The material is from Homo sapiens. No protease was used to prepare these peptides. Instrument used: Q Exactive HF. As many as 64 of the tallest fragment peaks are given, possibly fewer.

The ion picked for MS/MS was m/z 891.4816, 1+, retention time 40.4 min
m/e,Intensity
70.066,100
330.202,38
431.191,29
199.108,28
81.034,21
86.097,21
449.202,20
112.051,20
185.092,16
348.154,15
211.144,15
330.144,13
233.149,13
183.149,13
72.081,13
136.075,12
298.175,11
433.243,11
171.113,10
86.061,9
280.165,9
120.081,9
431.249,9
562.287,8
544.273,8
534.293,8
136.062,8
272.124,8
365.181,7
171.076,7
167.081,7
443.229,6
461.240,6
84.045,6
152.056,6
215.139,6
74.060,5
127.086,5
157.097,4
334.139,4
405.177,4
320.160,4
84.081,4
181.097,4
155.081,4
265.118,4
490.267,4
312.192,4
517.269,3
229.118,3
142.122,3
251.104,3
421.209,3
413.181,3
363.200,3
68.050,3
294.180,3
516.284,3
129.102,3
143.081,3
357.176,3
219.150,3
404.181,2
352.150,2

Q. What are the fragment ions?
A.
233.149: y2 +TI
330.202: y3 +P
431.249: y4 +T
211.144: b2 +LP
298.175: b3 +S
461.240: b4 +Y
562.287: b5 +T
215.139: y2-H2O
312.192: y3-H2O
443.229: b4-H2O
544.273: b5-H2O
183.149: a2
433.243: a4
534.293: a5
157.097: internal-PS-CO
167.081: internal-PS-H2O
171.113: internal-TP-CO
181.097: internal-TP-H2O
185.092: internal-PS
199.108: internal-TP
251.104: internal-SY
265.118: internal-YT
330.144: internal-PSY-H2O
334.139: internal-SYT-H2O
348.154: internal-PSY
352.150: internal-SYT
449.202: internal-PSYT
70.066: imm(P)
74.060: imm(T)
86.097: imm(L/I)
136.075: imm(Y)

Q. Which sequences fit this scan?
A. {"LPSYTPTI": "probable, 90%", "IPYSTPTL": "unlikely, 5%"}

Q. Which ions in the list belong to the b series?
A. b2, b3, b4 and b5.

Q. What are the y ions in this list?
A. y2, y3 and y4.

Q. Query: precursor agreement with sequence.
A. Referenced to the computed m/z of 891.4822, the error is -0.7 ppm.